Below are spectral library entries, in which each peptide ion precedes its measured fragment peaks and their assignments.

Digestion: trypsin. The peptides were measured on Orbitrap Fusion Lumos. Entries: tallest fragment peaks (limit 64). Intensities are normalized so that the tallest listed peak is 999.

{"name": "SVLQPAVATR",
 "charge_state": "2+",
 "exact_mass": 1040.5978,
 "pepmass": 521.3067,
 "peak_mz": [101.071, 110.071, 120.081, 129.102, 130.086, 131.118, 136.076, 143.118, 147.113, 157.134, 159.113, 169.097, 175.119, 185.129, 187.108, 201.123, 207.113, 216.098, 225.123, 229.119, 235.108, 242.150, 255.171, 268.166, 276.167, 300.193, 307.685, 311.172, 317.219, 329.185, 330.178, 339.204, 345.213, 347.204, 362.709, 369.214, 387.273, 446.272, 517.309, 577.295, 578.299, 597.337, 600.383, 614.363, 646.353, 667.841, 692.322, 693.325, 713.467, 724.406, 725.395, 742.421, 805.404, 806.408, 813.426, 826.551, 838.478, 855.505, 876.440, 877.444, 919.467],
 "h": [37, 17, 19, 62, 14, 60, 125, 14, 27, 34, 238, 22, 56, 12, 236, 46, 73, 17, 32, 11, 45, 178, 17, 16, 12, 78, 89, 13, 32, 13, 11, 10, 13, 44, 68, 14, 13, 30, 42, 34, 42, 29, 52, 999, 29, 16, 50, 77, 25, 19, 61, 166, 30, 86, 11, 13, 20, 164, 10, 42, 12],
 "assignment": ["imm Q", "", "", "", "", "", "", "", "", "", "a2", "b2-18", "y1", "", "b2", "", "", "", "", "", "", "int LQ", "", "int PAV", "y2", "b3", "y6^2", "", "", "", "y3-17", "int LQP", "", "y3", "y7-18^2", "", "", "y4", "y5", "", "", "y6-17", "", "y6", "", "", "", "", "", "y7-18", "y7-17", "y7", "", "", "", "", "y8-17", "y8", "", "", ""]}
Reliability: very high

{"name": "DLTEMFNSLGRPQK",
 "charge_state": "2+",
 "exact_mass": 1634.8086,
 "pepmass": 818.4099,
 "peak_mz": [136.076, 147.113, 159.091, 171.149, 173.128, 175.119, 183.113, 185.092, 201.123, 203.102, 213.086, 215.139, 226.118, 229.118, 231.098, 233.128, 251.150, 254.150, 261.124, 279.133, 284.161, 312.156, 329.147, 330.167, 331.199, 362.140, 372.225, 407.229, 413.204, 424.220, 441.198, 442.222, 457.247, 459.209, 572.243, 585.347, 589.312, 590.249, 654.326, 657.369, 698.428, 704.355, 771.407, 785.460, 809.905, 879.345, 882.479, 899.503, 901.419, 918.474, 945.506, 1029.547, 1046.571, 1049.509, 1064.477, 1089.482, 1160.588, 1177.607, 1203.521, 1204.553, 1264.592, 1306.654, 1407.700, 1408.700],
 "h": [211, 175, 112, 68, 107, 137, 137, 98, 864, 112, 137, 93, 128, 465, 337, 140, 75, 99, 115, 105, 99, 475, 73, 242, 67, 122, 228, 359, 77, 70, 437, 72, 74, 215, 82, 461, 98, 102, 69, 68, 197, 150, 103, 449, 83, 70, 184, 763, 151, 157, 86, 185, 999, 78, 214, 290, 118, 631, 85, 70, 240, 293, 154, 156],
 "assignment": ["", "y1", "", "", "", "", "", "", "a2", "int TE-28", "int TE-18", "int LT", "int PQ", "b2", "int TE", "", "", "", "", "", "", "b3-18", "", "b3", "", "int TEM", "y3", "", "", "", "b4-18", "", "", "b4", "b5-18", "y5", "y10^2", "b5", "", "", "y6", "y12^2", "", "y7", "p-17^2", "", "y8-17", "y8", "", "", "", "y9-17", "y9", "", "", "", "y10-17", "y10", "", "", "b11", "y11", "y12", "y12 iso1"]}
Reliability: very high

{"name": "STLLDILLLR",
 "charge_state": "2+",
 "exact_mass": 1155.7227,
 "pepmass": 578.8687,
 "peak_mz": [110.071, 115.087, 116.071, 119.331, 120.080, 122.628, 129.101, 130.065, 136.075, 143.082, 147.112, 149.366, 157.133, 158.091, 158.174, 159.091, 167.082, 171.075, 173.128, 175.118, 183.149, 187.072, 187.144, 189.086, 197.127, 199.179, 201.123, 215.138, 227.175, 235.107, 258.106, 263.137, 267.107, 284.160, 288.203, 300.157, 302.170, 342.196, 375.231, 393.226, 401.285, 514.369, 522.133, 627.454, 732.382, 742.481, 775.463, 855.565, 968.647, 1060.583],
 "h": [130, 70, 111, 57, 999, 58, 321, 177, 360, 77, 226, 139, 76, 75, 88, 237, 90, 132, 88, 480, 158, 84, 100, 150, 72, 264, 163, 133, 135, 93, 85, 77, 77, 362, 160, 87, 91, 92, 81, 83, 106, 257, 95, 323, 88, 915, 100, 829, 491, 148],
 "assignment": ["", "", "", "", "", "", "", "", "", "", "", "", "", "y1-17", "", "", "", "b2-18", "", "y1", "", "", "int TL-28", "b2", "int TL-18", "int LL-28", "", "int TL", "int LL", "", "", "", "", "b3-18", "y2", "", "b3", "", "", "", "y3", "y4", "", "y5", "", "y6", "", "y7", "y8", ""]}
Reliability: very high